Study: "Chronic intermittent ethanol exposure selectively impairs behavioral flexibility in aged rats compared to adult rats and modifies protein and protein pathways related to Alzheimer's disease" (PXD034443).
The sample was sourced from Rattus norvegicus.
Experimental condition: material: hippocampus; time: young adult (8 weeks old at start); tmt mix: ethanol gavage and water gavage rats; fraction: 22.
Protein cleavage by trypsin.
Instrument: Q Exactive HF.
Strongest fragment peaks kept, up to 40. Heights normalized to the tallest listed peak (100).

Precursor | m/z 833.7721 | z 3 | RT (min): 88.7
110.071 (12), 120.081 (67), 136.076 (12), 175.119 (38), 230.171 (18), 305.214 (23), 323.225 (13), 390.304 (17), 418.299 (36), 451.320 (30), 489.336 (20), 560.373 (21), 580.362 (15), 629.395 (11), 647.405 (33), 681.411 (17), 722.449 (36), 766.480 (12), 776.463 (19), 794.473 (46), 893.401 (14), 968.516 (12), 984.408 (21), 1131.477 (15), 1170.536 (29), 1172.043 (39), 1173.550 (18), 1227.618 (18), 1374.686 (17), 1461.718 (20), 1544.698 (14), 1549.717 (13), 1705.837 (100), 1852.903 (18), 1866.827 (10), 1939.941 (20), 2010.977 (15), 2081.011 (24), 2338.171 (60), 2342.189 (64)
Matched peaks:
175.119: y1
722.449: y3
968.516: y5
1227.618: y7
1374.686: y8
1461.718: y9
1705.837: y11
1852.903: y12
1939.941: y13
2010.977: y14
418.299: b1
489.336: b2
560.373: b3
647.405: b4
794.473: b5
629.395: b4-H2O
776.463: b5-H2O
390.304: a1
766.480: a5
120.081: Imm-F
305.214: intact tag
Top hit: (+304.21)-IAASFPFSFC(+57.02)VMDK(+304.21)DR
Est. probability: 99%
Mods: a TMTpro tag on the N-terminus, carbamidomethylation on C10 and a TMTpro tag on K14
Formula: C101[13C]14H177N23[15N]4O30S2
Calculated monoisotopic mass: 2498.2947 Da
Backbone bonds with an ion: 11 of 15
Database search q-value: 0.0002
Taxon: Rattus norvegicus
Neutral mass: 2498.294 Da
Order not shown by the fragments: P6-F7, C10-V11, M12-D13, K14-D15